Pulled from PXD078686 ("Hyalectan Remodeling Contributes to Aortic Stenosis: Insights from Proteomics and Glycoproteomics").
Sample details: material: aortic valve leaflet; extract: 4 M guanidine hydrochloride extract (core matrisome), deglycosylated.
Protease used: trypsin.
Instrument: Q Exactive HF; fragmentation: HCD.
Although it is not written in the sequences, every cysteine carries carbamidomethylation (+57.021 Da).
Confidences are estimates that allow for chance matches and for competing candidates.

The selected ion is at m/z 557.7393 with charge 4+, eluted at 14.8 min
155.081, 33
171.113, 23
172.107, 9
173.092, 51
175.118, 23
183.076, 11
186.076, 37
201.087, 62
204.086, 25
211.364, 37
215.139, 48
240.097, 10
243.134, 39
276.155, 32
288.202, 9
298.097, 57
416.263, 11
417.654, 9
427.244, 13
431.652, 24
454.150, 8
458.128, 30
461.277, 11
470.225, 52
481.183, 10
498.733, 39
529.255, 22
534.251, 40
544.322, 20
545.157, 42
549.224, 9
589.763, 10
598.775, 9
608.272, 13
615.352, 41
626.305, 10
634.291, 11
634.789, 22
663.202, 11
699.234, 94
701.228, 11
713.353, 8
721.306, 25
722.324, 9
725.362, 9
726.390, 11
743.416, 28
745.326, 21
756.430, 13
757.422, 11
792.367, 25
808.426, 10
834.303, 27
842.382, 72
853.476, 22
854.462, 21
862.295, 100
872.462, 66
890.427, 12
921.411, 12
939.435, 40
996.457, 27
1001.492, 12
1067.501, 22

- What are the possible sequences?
  1. CHCSPGYVAEAGPPHCTAKE, probability 99%

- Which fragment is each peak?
  internal PG = 155.081 | internal VA = 171.113 | internal TA = 173.092 | internal AE-H2O = 183.076 | internal AE = 201.087 | y2 = 276.155 | b2 = 298.097 | b7^2 = 431.652 | b3 = 458.128 | y8^2 = 470.225 | b8^2 = 481.183 | y9^2 = 498.733 | y10^2 = 534.251 | b4 = 545.157 | y11-H2O^2 = 589.763 | y11^2 = 598.775 | y5 = 608.272 | y12^2 = 634.291 | b6 = 699.234 | y6 = 745.326 | a7 = 834.303 | y7 = 842.382 | b7 = 862.295 | y8 = 939.435 | y9 = 996.457 | y10 = 1067.501

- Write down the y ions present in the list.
  y2, y5, y6, y7, y8, y9, y10, y11 and y12.